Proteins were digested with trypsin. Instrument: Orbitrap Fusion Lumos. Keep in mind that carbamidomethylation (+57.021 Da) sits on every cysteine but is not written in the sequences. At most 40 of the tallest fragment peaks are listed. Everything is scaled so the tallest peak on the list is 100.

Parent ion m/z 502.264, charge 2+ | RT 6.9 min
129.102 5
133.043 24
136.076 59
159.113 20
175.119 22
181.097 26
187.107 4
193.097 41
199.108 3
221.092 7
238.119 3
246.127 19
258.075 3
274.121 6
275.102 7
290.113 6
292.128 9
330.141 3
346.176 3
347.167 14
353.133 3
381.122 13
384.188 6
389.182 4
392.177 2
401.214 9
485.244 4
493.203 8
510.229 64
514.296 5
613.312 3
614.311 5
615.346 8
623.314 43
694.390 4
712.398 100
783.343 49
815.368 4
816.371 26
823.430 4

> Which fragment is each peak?
136.076 Y immonium; 175.119 y1; 274.121 b2-H2O; 275.102 b2-NH3; 292.128 b2; 384.188 y3-NH3; 389.182 b3; 401.214 y3; 514.296 y4; 615.346 y5; 694.390 y6-H2O; 712.398 y6; 823.430 y7-NH3

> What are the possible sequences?
YQPTLPER
Confidence: high
Also possible: none

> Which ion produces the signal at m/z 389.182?
m/z 389.182: b3, the first 3 residues (YQP), charge 1+.

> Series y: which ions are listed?
y1, y3, y4, y5 and y6.